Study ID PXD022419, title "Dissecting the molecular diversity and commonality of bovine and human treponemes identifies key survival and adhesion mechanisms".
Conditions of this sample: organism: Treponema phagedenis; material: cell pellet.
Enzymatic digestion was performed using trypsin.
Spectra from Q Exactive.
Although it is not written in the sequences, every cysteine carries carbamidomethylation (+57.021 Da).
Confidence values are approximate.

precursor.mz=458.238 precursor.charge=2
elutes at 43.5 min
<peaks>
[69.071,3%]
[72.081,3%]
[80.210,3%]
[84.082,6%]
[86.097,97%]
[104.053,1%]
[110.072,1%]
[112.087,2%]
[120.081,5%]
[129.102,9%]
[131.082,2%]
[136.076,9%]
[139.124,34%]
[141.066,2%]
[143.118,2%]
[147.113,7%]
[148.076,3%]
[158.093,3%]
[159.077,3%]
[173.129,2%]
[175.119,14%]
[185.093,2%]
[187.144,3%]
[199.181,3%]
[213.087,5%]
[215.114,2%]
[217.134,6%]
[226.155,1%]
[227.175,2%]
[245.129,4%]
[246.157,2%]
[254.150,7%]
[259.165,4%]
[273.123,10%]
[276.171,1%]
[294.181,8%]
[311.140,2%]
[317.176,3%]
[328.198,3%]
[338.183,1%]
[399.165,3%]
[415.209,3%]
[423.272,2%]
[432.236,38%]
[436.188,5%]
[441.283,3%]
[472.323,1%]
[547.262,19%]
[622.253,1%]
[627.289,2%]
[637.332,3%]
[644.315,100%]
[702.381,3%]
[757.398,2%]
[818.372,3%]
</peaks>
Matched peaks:
Imm-L/I	86.097
Imm-R-NH3	112.087
a2	131.082
b2-H2O	141.066
y1-NH3	158.093
b2	159.077
y1	175.119
internal PD-CO	185.093
internal PD	213.087
y2	246.157
b3-H2O	254.150
internal PDW	399.165
y3-NH3	415.209
y3	432.236
y4	547.262
y5-NH3	627.289
y5	644.315
y6	757.398
Candidate: ASIPDWAR
Conf.: firm
Mods: none | Chemical formula: C41H62N12O12 | Theoretical neutral mass: 914.4610 Da | Intensity explained: 65% | Order not fixed by the main ion series: A1-S2